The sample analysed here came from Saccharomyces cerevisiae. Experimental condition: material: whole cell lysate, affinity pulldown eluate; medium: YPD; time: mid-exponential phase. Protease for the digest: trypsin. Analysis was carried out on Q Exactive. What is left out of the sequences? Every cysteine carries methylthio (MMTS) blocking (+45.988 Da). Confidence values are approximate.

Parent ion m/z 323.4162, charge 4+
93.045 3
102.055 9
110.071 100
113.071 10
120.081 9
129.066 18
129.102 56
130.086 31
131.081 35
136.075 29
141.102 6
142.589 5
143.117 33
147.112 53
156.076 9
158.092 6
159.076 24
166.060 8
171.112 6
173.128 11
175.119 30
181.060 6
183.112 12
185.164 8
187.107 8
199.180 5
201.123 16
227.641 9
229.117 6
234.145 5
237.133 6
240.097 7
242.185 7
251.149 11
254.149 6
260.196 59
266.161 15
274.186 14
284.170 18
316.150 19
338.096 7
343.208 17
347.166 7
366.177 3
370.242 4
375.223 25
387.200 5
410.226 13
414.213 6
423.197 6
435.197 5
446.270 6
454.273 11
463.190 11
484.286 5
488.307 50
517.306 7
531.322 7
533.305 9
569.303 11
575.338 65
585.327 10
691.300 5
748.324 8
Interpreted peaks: Imm-H at 110.07; y1-H2O at 129.10; y1 at 147.11; y1-NH3 at 130.09; y2 at 284.17; y2-H2O at 266.16; y7(2+) at 410.23; y4 at 454.27; y5 at 569.30; y4(2+) at 227.64; a1 at 102.06; b2-H2O at 240.10; internal-HLDG at 423.20; y2(2+) at 142.59; internal-HLD at 366.18
Match: EQDVHLDGIHK (confidence 0.99)
Mods: none
From protein: t-SNARE affecting a late Golgi compartment protein 1 (TLG1, Q03322)
Precursor neutral mass: 1289.636 Da